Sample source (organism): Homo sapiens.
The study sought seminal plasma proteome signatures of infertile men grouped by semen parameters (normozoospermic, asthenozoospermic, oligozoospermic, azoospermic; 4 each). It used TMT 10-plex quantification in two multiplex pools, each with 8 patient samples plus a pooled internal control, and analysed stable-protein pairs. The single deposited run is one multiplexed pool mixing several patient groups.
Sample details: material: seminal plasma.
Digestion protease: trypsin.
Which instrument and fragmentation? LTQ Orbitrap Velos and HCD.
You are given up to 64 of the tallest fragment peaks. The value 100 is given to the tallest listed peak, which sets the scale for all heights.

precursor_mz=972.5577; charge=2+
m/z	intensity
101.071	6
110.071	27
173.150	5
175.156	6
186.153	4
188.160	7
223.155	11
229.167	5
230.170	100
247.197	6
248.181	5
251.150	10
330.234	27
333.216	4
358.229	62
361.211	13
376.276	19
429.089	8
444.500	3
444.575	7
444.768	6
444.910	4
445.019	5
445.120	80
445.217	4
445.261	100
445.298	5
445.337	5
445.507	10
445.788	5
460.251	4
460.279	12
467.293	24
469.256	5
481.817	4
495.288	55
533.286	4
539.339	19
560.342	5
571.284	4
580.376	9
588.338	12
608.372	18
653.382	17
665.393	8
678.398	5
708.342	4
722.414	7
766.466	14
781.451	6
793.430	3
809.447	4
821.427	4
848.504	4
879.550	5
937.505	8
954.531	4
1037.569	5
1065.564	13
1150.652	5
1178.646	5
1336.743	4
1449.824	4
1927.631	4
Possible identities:
- (+229.16)-QHLGGSQQLLNYK(+229.16) | near certain, 99%
Precursor mass error: +0.7 ppm
Share of listed intensity explained: 58%
Protein match: Semenogelin-2 (SEMG2, Q02383)
Taxon: Homo sapiens
Observed mass: 1943.101 Da
Interpreted peaks: 230.170 [intact tag] | 358.229 [b1] | 495.288 [b2] | 330.234 [a1] | 110.071 [H immonium] | 467.293 [a2] | 539.339 [y2] | 376.276 [y1] | 608.372 [b3] | 653.382 [y3] | 766.466 [y4] | 1065.564 [b8] | 223.155 [internal HL-28] | 251.150 [internal HL] | 580.376 [a3] | 937.505 [b7] | 665.393 [b4] | 722.414 [b5] | 101.071 [Q immonium] | 781.451 [a6] | 1150.652 [a9] | 1178.646 [b9] | 879.550 [y5] | 1037.569 [a8] | 469.256 [b7^2+] | 460.251 [b7-18^2+] | 533.286 [b8^2+] | 1336.743 [y10] | 1449.824 [y11] | 809.447 [b6]